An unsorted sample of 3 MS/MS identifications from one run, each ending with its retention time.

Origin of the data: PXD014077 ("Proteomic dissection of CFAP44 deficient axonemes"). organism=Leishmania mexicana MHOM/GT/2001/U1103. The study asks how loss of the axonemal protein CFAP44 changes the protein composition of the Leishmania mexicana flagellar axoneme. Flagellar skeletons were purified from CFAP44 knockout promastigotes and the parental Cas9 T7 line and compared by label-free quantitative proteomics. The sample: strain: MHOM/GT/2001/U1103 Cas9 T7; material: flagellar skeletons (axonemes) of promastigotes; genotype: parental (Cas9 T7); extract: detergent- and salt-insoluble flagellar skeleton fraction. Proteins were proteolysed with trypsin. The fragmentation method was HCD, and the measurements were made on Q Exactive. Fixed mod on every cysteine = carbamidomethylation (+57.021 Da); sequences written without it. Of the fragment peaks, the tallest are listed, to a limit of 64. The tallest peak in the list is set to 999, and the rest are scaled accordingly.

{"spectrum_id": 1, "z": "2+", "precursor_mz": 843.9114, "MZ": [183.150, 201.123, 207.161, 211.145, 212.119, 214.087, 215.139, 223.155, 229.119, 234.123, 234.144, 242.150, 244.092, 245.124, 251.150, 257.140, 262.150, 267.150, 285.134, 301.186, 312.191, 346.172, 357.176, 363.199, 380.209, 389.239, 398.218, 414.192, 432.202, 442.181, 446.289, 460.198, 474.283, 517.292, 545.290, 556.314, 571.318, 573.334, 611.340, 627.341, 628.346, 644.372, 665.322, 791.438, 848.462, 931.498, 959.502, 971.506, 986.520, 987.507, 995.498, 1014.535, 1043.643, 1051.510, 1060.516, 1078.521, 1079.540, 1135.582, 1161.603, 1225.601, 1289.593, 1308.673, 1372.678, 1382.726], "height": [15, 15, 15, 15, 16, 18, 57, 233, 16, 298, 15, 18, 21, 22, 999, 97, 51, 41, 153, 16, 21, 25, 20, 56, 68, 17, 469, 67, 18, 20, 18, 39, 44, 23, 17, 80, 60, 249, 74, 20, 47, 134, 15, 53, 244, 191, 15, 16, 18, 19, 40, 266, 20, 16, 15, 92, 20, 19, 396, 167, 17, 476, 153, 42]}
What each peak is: 183.150: internal-PL-CO, 211.145: internal-PL, 215.139: internal-LT, 223.155: a2, 245.124: y2-NH3, 251.150: b2, 257.140: internal-HF-CO, 262.150: y2, 285.134: internal-HF, 312.191: internal-PLT, 346.172: y3-NH3, 363.199: y3, 380.209: b3-H2O, 398.218: b3, 432.202: internal-HFF, 442.181: internal-FFM[Oxidation], 517.292: a4, 545.290: b4, 556.314: y5-NH3, 573.334: y5, 627.341: y6-NH3, 644.372: y6, 791.438: y7, 848.462: y8, 931.498: y9-CH4SO, 995.498: y9, 1225.601: y11-CH4SO, 1289.593: y11, 1372.678: y12-CH4SO
Candidate: LHFFM[Oxidation]M[Oxidation]GFAPLTSR
Confidence: confident
Close rivals: nothing close
RT: 59.2 min

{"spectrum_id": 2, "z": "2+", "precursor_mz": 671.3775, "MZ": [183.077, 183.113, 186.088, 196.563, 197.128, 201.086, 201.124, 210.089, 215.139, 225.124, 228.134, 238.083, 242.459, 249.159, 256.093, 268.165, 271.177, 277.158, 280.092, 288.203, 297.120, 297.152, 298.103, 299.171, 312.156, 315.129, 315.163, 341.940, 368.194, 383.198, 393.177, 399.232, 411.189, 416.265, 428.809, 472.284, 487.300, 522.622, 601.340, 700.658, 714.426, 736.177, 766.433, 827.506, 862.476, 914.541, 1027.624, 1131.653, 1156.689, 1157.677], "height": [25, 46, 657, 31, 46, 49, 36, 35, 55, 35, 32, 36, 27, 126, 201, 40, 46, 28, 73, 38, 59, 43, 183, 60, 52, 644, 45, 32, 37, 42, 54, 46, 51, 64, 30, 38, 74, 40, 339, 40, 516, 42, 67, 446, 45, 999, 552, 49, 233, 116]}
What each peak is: 183.077: internal-AE-H2O, 183.113: internal-LS-H2O, 186.088: b2, 201.086: internal-AE, 201.124: internal-LS, 228.134: internal-LN, 271.177: y2-NH3, 288.203: y2, 297.120: b3-H2O, 298.103: b3-NH3, 299.171: internal-LNA, 315.129: b3, 399.232: y3-NH3, 411.189: b4-NH3, 416.265: y3, 487.300: y4, 601.340: y5, 714.426: y6, 827.506: y7, 914.541: y8, 1027.624: y9
Candidate: NAELSLLNAQLR
Confidence: confident
Close rivals: nothing close
RT: 56.6 min

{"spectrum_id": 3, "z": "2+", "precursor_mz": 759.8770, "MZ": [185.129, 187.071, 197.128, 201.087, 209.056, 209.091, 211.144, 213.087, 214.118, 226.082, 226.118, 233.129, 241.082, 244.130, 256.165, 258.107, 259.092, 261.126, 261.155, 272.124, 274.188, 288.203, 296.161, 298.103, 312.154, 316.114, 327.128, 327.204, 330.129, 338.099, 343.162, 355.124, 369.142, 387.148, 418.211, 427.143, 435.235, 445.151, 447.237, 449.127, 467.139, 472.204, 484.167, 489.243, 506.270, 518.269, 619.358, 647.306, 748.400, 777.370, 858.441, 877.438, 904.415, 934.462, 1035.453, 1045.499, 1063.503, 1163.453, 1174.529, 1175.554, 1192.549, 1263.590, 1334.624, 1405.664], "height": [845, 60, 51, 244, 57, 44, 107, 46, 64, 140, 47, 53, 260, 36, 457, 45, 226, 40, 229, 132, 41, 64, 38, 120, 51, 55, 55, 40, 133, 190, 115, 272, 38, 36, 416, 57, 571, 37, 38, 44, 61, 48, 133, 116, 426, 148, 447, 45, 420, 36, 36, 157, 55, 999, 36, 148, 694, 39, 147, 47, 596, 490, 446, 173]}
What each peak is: 185.129: b2, 187.071: internal-EG, 201.087: internal-AE, 214.118: internal-AAA, 241.082: internal-EE-H2O, 256.165: b3, 259.092: internal-EE, 272.124: internal-AAE, 298.103: internal-EEG-H2O, 316.114: internal-EEG, 327.204: b4, 330.129: internal-AEE, 343.162: internal-AAAE, 387.148: internal-AEEG, 418.211: y3-NH3, 435.235: y3, 489.243: y4-NH3, 506.270: y4, 619.358: y5, 748.400: y6, 877.438: y7, 934.462: y8, 1045.499: y9-H2O, 1063.503: y9, 1174.529: y10-H2O, 1192.549: y10, 1263.590: y11, 1334.624: y12, 1405.664: y13
Candidate: IAAAEEGEELAPYR
Confidence: confident
Close rivals: nothing close
RT: 39.2 min